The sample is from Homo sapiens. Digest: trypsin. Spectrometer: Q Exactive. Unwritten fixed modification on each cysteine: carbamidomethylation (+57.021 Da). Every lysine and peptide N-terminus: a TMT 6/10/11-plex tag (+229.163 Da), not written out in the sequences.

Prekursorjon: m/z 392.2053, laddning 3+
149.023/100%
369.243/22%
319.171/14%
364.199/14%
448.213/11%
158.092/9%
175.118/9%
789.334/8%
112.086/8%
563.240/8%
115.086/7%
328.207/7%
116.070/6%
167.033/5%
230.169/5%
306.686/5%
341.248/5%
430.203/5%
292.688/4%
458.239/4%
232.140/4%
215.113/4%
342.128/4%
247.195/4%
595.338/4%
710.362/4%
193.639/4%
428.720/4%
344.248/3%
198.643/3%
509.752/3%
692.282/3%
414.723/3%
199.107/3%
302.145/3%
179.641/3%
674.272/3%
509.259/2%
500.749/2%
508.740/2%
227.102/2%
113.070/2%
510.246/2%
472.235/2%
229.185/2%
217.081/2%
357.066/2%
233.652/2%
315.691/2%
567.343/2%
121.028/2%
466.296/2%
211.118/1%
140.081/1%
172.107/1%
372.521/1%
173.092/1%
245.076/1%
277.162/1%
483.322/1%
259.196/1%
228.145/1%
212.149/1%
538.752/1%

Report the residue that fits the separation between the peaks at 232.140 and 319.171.
The distance between the peaks is 87.031, which fits the residue mass of serine (S), 87.032.

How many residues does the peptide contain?
Its length is 8 residues.

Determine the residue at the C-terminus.
Arginine, written R.

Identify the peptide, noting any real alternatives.
RPEDESGR [99%]

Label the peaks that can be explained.
| m/z | ion |
|---|---|
| 319.171 | y3 |
| 364.199 | b4^2+ |
| 448.213 | y4 |
| 158.092 | y1-NH3 |
| 175.118 | y1 |
| 789.334 | y7 |
| 112.086 | R-NH3 immonium |
| 563.240 | y5 |
| 230.169 | cleaved tag |
| 306.686 | b3^2+ |
| 430.203 | y4-H2O |
| 232.140 | y2 |
| 215.113 | y2-NH3 |
| 342.128 | int PED |
| 595.338 | b3-NH3 |
| 710.362 | b4-NH3 |
| 193.639 | b1^2+ |
| 428.720 | b5^2+ |
| 692.282 | y6 |
| 302.145 | y3-NH3 |
| 674.272 | y6-H2O |
| 500.749 | b7^2+ |
| 472.235 | b6^2+ |
| 233.652 | b2-NH3^2+ |
| 466.296 | b2-NH3 |
| 483.322 | b2 |

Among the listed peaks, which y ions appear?
y1, y2, y3, y4, y5, y6 and y7.

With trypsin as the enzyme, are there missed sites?
No site was missed.

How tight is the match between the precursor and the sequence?
That is an error of 0.0 ppm, since the calculated m/z is 392.2053.